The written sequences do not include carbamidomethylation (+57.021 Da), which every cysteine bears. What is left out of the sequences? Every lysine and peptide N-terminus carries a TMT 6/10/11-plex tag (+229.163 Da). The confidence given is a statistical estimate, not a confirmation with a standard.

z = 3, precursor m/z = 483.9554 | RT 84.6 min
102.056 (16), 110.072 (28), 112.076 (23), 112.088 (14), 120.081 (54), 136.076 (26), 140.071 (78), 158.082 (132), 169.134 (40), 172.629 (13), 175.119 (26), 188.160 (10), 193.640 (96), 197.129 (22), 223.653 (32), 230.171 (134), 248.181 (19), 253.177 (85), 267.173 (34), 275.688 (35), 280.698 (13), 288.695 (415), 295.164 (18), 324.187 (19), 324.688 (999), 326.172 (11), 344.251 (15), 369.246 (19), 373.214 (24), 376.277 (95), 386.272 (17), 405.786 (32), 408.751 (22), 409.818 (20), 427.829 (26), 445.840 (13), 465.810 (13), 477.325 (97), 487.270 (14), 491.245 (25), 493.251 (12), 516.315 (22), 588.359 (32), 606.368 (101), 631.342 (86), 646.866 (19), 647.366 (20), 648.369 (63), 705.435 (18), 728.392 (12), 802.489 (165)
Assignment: RFDPVETK
Est. probability: 99%
Elemental formula: C60[13C]8H110N14[15N]2O18
Monoisotopic mass: 1448.8393 Da
Precursor error: +3.5 ppm
Backbone bonds with an ion: 7 of 7
Observed mass: 1448.844 Da
Order not fixed by the main ion series: none
Matched peaks: {"376.277": "y1", "477.325": "y2", "606.368": "y3", "705.435": "y4", "802.489": "y5", "386.272": "b1", "193.640": "b1 2+", "267.173": "b2 2+", "648.369": "b3", "324.688": "b3 2+", "373.214": "b4 2+", "487.270": "b6 2+", "588.359": "y3-H2O", "516.315": "b2-NH3", "631.342": "b3-NH3", "728.392": "b4-NH3", "169.134": "PV-CO internal", "197.129": "PV internal", "326.172": "PVE internal", "102.056": "E immonium", "112.088": "R-NH3 immonium", "120.081": "F immonium", "230.171": "cleaved tag"}

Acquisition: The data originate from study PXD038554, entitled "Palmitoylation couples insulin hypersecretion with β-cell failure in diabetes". Organism(s): Mus musculus. Recorded for this sample: material: pancreatic islets; extract: acyl-RAC palmitoylated protein enrichment. For digestion, trypsin was used. Spectra were acquired on Q Exactive HF.